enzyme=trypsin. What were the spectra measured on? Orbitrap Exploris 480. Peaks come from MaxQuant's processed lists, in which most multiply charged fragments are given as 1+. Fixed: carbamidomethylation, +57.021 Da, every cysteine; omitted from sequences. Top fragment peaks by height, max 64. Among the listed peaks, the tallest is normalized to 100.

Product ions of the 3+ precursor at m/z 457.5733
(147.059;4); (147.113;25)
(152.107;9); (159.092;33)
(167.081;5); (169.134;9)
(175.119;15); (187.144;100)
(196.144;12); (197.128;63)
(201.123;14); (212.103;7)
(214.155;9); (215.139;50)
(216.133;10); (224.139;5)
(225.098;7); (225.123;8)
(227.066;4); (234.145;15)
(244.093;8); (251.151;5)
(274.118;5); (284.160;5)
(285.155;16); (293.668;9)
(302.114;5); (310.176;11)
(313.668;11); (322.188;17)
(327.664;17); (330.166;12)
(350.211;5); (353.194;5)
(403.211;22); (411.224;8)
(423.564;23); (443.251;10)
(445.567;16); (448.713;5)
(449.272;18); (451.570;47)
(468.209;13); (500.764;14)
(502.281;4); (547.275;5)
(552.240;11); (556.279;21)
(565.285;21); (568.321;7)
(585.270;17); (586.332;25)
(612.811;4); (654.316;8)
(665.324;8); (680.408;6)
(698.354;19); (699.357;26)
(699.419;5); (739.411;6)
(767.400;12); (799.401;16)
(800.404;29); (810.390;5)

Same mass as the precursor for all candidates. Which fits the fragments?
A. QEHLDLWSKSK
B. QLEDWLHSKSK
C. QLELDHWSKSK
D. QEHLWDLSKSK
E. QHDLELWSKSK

Answer: B

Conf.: 0.99
Fragment assignments:
147.113 y1
234.145 y2
449.272 y4
586.332 y5
293.668 y5++
699.419 y6
350.211 y6++
443.251 y7++
500.764 y8++
565.285 y9++
216.133 y2-H2O
568.321 y5-H2O
285.155 y5-NH3++
556.279 y9-H2O++
224.139 b2-H2O
225.123 b2-NH3
468.209 b4-H2O
214.155 a2
451.570 parent-H2O+++
353.194 HSK internal
159.092 immonium W